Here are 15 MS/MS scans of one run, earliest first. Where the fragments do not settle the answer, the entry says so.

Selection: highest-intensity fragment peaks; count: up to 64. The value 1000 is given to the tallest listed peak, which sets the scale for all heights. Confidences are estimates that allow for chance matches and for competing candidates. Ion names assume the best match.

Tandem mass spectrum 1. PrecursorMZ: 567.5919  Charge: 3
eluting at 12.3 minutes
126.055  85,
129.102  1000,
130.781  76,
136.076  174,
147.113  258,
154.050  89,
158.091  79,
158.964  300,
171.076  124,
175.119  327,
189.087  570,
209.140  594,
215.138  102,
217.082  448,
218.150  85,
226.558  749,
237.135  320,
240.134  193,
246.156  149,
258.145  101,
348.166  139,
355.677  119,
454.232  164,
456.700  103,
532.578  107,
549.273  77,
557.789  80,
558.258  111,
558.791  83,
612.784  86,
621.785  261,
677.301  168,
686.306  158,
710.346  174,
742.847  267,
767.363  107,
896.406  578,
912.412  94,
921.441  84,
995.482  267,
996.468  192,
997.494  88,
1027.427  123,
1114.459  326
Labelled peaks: 129.10: y1-H2O, 136.08: Imm-Y, 147.11: y1, 189.09: a2, 217.08: b2, 258.15: y2-H2O, 355.68: y5^2, 612.78: y10-H2O^2, 621.79: y10^2, 677.30: y11-H2O^2, 686.31: y11^2, 710.35: y5, 742.85: y12^2, 912.41: y7, 1027.43: y8, 1114.46: y9
Assignment: SEIEKSDSDYDREK, very high, 99%
Share of listed intensity explained: 44%
Backbone bonds with an ion: 8 of 13

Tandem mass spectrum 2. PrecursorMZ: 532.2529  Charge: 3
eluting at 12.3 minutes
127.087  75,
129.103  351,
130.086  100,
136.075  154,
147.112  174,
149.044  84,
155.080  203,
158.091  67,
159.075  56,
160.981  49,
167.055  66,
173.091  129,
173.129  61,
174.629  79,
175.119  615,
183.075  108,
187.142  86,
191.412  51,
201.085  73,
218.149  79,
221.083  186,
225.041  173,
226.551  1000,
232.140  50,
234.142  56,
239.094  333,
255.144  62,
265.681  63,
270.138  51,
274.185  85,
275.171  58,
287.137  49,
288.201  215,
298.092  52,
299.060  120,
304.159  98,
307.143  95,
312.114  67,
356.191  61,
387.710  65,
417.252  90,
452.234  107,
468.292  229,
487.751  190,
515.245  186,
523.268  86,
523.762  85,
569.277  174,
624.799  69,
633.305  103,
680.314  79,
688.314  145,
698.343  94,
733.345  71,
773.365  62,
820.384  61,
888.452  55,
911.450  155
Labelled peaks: 136.08: Imm-Y, 158.09: y1-NH3, 173.09: a2, 175.12: y1, 183.08: b2-H2O, 201.09: b2, 265.68: y4^2, 312.11: b3-H2O, 387.71: y6^2, 452.23: y7^2, 487.75: y8^2, 569.28: y9^2, 624.80: y10-NH3^2, 633.31: y10^2, 733.35: y12^2
Assignment: EAEQYAEEDAKRR, very high, 99%
Share of listed intensity explained: 27%
Backbone bonds with an ion: 9 of 12

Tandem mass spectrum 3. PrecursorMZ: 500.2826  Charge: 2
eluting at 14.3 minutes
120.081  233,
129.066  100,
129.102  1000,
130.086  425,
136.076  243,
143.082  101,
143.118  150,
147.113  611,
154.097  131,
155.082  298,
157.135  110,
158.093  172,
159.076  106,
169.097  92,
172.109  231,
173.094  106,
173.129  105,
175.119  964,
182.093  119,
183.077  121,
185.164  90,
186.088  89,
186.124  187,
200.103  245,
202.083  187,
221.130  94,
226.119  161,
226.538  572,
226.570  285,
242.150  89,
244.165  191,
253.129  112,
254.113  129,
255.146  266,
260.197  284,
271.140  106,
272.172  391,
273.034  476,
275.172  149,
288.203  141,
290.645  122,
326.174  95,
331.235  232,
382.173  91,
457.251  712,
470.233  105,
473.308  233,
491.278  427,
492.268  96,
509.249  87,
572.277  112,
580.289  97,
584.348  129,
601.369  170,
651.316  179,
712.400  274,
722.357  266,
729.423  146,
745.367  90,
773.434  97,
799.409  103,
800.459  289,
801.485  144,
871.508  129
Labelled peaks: 129.10: y1-H2O, 130.09: y1-NH3, 147.11: y1, 172.11: a2, 182.09: b2-H2O, 183.08: b2-NH3, 200.10: b2, 253.13: b3-H2O, 254.11: b3-NH3, 260.20: y2, 271.14: b3, 331.24: y3, 382.17: b4-NH3, 473.31: y5, 491.28: parent-H2O^2, 509.25: b5-H2O, 580.29: b6-H2O, 584.35: y6-NH3, 601.37: y6, 651.32: b7-H2O, 712.40: y7-NH3, 722.36: b8-H2O, 729.42: y7, 800.46: y8, 871.51: y9
Assignment: QAAQQAAALK, very high, 99%
Share of listed intensity explained: 44%
Backbone bonds with an ion: 8 of 9

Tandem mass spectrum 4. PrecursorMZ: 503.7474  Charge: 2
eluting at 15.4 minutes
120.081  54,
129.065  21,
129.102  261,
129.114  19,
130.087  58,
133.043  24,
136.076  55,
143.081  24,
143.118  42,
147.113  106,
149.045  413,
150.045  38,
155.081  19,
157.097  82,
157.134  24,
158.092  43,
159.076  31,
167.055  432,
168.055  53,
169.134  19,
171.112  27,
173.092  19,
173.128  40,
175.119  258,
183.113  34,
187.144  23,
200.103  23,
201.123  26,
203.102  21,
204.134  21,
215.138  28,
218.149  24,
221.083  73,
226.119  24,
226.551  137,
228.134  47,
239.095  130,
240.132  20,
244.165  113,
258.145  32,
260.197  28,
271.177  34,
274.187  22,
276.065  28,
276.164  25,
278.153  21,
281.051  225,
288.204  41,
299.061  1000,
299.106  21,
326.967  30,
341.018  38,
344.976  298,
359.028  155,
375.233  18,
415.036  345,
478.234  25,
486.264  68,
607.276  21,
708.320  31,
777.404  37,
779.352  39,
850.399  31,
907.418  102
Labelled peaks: 129.10: a2, 130.09: y1-NH3, 147.11: y1, 157.10: b2, 228.13: b3, 278.15: y2, 478.23: y4, 607.28: y5, 708.32: y6, 779.35: y7, 850.40: y8, 907.42: y9
Assignment: VGAATEAEMK, high, 90%
Share of listed intensity explained: 15%
Backbone bonds with an ion: 8 of 9

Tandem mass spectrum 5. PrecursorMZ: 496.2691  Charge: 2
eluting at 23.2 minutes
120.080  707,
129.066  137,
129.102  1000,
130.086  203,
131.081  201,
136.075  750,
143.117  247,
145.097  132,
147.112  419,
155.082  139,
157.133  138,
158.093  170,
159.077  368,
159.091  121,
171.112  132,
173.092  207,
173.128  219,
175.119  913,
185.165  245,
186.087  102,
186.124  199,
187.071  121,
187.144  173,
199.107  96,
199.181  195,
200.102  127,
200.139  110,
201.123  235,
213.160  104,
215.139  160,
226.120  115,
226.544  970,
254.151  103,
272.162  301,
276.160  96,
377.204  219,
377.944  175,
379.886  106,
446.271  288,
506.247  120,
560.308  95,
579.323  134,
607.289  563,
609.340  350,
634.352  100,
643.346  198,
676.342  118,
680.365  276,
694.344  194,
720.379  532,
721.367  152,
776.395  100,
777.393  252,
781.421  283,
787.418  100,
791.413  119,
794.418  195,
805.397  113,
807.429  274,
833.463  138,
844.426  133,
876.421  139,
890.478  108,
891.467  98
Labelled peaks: 129.10: y1-H2O, 130.09: y1-NH3, 131.08: a2, 147.11: y1, 159.08: b2, 254.15: b3-H2O, 272.16: b3, 276.16: y2, 377.20: y3, 506.25: y4, 607.29: y5, 720.38: y6, 833.46: y7, 890.48: y8
Assignment: TGLITETEK, very high, 99%
Share of listed intensity explained: 29%
Backbone bonds with an ion: 8 of 8

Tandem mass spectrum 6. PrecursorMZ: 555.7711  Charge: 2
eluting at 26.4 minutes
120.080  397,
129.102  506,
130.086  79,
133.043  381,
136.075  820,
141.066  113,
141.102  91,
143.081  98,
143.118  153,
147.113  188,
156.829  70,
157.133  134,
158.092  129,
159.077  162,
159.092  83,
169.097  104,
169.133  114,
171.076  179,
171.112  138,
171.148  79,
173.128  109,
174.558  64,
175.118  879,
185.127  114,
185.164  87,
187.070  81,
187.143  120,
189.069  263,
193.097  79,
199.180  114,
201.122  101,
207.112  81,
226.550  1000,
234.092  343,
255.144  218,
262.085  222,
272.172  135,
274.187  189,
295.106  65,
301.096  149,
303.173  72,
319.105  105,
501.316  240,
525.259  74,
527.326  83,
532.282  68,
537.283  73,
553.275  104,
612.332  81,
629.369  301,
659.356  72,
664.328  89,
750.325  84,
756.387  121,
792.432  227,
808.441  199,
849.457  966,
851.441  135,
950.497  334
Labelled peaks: 133.04: a1, 136.08: Imm-Y, 141.07: internal TG-H2O, 158.09: y1-NH3, 159.08: internal TG, 175.12: y1, 234.09: a2, 262.09: b2, 274.19: y2, 301.10: b3-H2O, 319.11: b3, 501.32: y4, 629.37: y5, 792.43: y6, 849.46: y7, 950.50: y8
Assignment: C(cam)TGYQNIVR, very high, 99%
Share of listed intensity explained: 47%
Backbone bonds with an ion: 7 of 8

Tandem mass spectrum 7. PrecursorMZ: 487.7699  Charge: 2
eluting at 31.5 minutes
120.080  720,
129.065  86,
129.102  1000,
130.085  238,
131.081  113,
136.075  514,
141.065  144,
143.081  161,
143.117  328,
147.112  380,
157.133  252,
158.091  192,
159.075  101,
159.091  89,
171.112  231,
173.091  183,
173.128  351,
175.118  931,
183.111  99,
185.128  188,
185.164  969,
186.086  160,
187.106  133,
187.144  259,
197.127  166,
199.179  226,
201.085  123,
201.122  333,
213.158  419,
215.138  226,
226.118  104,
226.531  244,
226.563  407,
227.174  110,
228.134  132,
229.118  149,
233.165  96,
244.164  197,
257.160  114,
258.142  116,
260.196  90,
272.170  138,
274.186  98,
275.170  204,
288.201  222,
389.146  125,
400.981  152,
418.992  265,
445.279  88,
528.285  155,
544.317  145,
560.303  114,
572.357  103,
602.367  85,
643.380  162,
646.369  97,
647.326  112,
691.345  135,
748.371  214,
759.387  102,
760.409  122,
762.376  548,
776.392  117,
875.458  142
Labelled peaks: 129.10: y1-H2O, 130.09: y1-NH3, 147.11: y1, 185.16: a2, 213.16: b2, 257.16: y2-H2O, 258.14: y2-NH3, 275.17: y2, 389.15: internal AMDA, 445.28: y4, 560.30: y5, 691.35: y6, 762.38: y7, 875.46: y8
Assignment: VLAMDAVQK, very high, 99%
Share of listed intensity explained: 31%
Backbone bonds with an ion: 7 of 8

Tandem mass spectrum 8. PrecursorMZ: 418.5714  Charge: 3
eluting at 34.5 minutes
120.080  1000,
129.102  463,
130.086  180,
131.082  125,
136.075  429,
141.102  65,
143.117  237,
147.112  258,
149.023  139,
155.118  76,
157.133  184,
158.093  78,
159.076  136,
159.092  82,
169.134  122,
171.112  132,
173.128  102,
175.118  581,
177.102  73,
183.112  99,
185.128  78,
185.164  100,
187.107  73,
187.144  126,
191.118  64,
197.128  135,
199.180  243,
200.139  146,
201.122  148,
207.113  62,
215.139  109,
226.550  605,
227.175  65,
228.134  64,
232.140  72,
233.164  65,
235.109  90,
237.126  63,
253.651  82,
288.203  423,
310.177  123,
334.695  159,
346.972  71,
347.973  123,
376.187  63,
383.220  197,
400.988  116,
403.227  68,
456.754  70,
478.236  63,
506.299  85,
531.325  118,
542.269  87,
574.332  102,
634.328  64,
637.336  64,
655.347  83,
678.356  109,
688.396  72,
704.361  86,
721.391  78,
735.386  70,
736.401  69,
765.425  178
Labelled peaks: 120.08: Imm-F, 158.09: y1-NH3, 175.12: y1, 199.18: a2, 227.18: b2, 288.20: y2, 334.70: y5^2, 376.19: internal LDF, 383.22: y6^2, 403.23: y3, 456.75: y7^2, 478.24: internal PHKD, 531.33: y4, 765.43: y6
Assignment: ILDFPHKDLR, very high, 99%
Share of listed intensity explained: 34%
Backbone bonds with an ion: 8 of 9

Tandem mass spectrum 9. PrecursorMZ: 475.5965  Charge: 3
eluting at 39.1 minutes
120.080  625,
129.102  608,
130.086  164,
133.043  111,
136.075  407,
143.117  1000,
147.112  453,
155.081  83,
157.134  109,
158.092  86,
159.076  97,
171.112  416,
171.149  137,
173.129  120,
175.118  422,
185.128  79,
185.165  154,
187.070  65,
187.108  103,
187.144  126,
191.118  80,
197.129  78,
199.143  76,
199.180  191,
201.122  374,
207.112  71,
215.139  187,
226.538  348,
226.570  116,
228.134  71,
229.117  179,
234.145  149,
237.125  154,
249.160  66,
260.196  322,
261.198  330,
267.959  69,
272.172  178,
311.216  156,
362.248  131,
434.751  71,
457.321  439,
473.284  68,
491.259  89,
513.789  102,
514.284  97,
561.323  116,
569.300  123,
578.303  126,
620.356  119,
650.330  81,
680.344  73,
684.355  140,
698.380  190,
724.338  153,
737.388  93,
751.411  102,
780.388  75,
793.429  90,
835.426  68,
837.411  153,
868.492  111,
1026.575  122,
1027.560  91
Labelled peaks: 129.10: y1-H2O, 130.09: y1-NH3, 143.12: a2, 147.11: y1, 171.11: b2, 215.14: y4-NH3^2, 234.15: y2, 434.75: y8^2, 513.79: y10^2, 561.32: y5, 569.30: y11-H2O^2, 578.30: y11^2, 698.38: y6, 868.49: y8, 1026.58: y10
Assignment: AVVESAGIHDVLSK, very high, 99%
Share of listed intensity explained: 34%
Backbone bonds with an ion: 8 of 13

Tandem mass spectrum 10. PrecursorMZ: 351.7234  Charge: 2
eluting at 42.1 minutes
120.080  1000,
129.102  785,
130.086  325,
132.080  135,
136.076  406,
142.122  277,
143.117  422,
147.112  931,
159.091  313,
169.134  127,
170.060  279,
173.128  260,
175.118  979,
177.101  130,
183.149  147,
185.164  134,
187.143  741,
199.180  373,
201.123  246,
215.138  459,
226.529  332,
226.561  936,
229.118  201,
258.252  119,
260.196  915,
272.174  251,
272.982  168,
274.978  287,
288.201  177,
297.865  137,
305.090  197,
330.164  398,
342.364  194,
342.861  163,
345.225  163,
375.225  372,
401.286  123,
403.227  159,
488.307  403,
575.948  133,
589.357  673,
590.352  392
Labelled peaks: 173.13: a2, 201.12: b2, 589.36: y6
Assignment: LSLLSGL, very low, 15% / LSILSGL, very low, 15% / LSLISGI, very low, 15% / ISIISGI, very low, 15% / other, low, 40%

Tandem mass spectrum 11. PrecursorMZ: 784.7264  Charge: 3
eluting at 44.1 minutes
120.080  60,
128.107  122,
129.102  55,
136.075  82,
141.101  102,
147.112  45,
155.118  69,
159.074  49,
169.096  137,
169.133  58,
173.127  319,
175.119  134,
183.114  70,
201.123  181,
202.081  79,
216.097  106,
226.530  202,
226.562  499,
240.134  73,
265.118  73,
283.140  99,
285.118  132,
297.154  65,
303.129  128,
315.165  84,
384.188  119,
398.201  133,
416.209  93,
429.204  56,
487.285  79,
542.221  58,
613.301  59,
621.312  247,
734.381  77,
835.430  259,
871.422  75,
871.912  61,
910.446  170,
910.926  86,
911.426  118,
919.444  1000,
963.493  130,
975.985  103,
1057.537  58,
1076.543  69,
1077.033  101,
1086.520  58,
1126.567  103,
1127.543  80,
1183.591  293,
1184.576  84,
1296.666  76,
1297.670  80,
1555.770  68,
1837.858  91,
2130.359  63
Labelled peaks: 129.10: y1-H2O, 136.08: Imm-Y, 141.10: internal PA-CO, 147.11: y1, 169.10: internal PA, 173.13: a2, 183.11: b2-H2O, 201.12: b2, 202.08: internal NS, 216.10: internal TGG, 240.13: b3-H2O, 283.14: internal PAN, 297.15: b4-H2O, 303.13: internal TGGS, 315.17: b4, 384.19: b5-H2O, 542.22: internal PANSGD, 621.31: y5, 835.43: y7, 910.45: y17-H2O^2, 910.93: y17-NH3^2, 911.43: y17-NH3^2 M+1, 919.44: y17^2, 963.49: y8, 975.99: y18^2, 1126.57: y9, 1183.59: y10, 1296.67: y11, 1297.67: y11 M+1, 1555.77: y14, 1837.86: y17
Assignment: VTGGSIPANSGDLGYQTIGC(cam)TRK, very high, 99%
Share of listed intensity explained: 65%
Backbone bonds with an ion: 12 of 22

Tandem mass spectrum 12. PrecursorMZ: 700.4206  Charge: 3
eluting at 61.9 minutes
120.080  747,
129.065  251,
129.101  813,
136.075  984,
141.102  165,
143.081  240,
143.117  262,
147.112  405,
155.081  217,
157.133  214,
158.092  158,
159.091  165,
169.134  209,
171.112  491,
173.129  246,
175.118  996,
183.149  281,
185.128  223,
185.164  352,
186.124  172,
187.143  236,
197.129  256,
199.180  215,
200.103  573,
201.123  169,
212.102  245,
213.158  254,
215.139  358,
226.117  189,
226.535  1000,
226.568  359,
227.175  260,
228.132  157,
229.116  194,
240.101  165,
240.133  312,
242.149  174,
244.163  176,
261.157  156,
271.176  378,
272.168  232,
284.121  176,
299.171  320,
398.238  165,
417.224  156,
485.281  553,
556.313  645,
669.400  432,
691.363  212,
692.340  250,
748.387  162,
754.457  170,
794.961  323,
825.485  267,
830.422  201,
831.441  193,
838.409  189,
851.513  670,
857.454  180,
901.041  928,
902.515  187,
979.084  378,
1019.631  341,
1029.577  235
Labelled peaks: 143.08: b2, 158.09: y1-NH3, 175.12: y1, 186.12: y3^2, 200.10: b3, 212.10: internal GGP, 226.12: internal APG, 228.13: internal AGV, 240.13: internal PAA, 242.15: internal IAG, 271.18: a4, 299.17: b4, 398.24: b5, 485.28: y5, 556.31: y6, 669.40: y7, 794.96: y17^2, 825.49: y9, 851.51: y18^2, 901.04: y19^2, 979.08: y21^2, 1019.63: b11
Assignment: AAGVVLLRPAAPGTGVIAGGPVR, very high, 99%
Share of listed intensity explained: 41%
Backbone bonds with an ion: 12 of 22

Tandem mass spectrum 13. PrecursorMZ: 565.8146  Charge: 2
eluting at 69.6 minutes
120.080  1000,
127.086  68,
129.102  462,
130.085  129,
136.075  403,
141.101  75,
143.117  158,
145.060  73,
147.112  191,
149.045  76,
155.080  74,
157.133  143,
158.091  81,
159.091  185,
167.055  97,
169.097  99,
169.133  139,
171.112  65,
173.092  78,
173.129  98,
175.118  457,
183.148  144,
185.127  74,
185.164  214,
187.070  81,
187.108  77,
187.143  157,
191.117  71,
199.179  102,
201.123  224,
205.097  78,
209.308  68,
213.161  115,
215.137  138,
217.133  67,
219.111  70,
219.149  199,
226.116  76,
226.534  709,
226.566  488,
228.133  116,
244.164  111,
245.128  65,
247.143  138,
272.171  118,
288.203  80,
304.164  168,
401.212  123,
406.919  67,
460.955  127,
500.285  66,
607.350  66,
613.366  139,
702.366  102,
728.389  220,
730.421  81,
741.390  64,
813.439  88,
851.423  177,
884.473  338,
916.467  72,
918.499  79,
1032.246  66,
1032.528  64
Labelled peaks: 120.08: Imm-F, 158.09: y1-NH3, 175.12: y1, 219.15: a2, 247.14: b2, 304.16: b3, 401.21: y3, 613.37: y5, 728.39: y6, 884.47: y8
Assignment: VFGVDLVPER, very high, 99%
Share of listed intensity explained: 29%
Backbone bonds with an ion: 6 of 9

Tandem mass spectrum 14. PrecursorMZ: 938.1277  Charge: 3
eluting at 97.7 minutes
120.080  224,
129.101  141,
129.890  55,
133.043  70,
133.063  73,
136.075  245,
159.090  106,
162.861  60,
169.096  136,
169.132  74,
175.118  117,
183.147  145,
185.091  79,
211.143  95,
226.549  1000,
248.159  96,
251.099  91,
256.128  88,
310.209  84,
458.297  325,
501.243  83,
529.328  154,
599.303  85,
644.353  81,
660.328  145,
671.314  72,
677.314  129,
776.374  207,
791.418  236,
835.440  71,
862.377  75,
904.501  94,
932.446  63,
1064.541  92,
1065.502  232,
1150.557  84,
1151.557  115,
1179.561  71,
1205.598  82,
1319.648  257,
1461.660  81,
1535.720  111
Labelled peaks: 120.08: Imm-F, 129.10: y1-H2O, 133.04: Imm-C(cam), 136.08: Imm-Y, 169.10: internal PA, 183.15: internal PI-CO, 211.14: internal PI, 248.16: y2, 251.10: b2, 256.13: internal PAS, 310.21: internal PIV, 458.30: y4, 529.33: y5, 644.35: y6, 660.33: y12^2, 776.37: b7, 791.42: y7, 904.50: y8, 932.45: parent-NH3^3, 1064.54: y9, 1151.56: y10, 1319.65: y12, 1535.72: y14
Assignment: YSTDPIVSSDIVTDPASC(cam)IFDAPLTK, very high, 99%
Share of listed intensity explained: 56%
Backbone bonds with an ion: 12 of 25

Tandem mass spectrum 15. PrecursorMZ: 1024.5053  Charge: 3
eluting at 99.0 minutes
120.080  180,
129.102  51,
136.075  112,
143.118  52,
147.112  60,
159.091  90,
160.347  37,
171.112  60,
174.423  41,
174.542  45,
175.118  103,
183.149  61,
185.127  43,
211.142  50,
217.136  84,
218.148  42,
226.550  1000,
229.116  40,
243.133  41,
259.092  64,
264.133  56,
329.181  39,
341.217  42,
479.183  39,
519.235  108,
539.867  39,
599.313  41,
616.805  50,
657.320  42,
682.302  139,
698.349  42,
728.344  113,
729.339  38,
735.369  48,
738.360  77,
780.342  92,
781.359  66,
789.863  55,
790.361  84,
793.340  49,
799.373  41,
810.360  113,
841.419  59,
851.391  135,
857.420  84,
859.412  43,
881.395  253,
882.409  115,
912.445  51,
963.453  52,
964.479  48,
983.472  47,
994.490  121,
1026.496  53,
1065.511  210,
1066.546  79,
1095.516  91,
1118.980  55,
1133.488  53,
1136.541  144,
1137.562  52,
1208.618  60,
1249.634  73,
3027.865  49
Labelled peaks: 120.08: Imm-F, 129.10: y1-H2O, 136.08: Imm-Y, 147.11: y1, 217.14: a2, 218.15: y2, 329.18: y3-H2O, 519.24: y5, 616.81: y12-NH3^2, 682.30: y6, 781.36: y15-NH3^2, 793.34: y7-NH3, 810.36: y7, 881.40: y8, 994.49: y9, 1065.51: y10, 1095.52: b10, 1136.54: y11, 1249.63: y12
Assignment: MIPASFDYVAPTTVEEALAALAQYGDEAK, high, 90%
Share of listed intensity explained: 35%
Backbone bonds with an ion: 11 of 28

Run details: Recorded for this sample: material: tomb wall material. Peptides were produced with trypsin as the protease. Spectra were acquired by HCD fragmentation; the instrument was Orbitrap Exploris 480.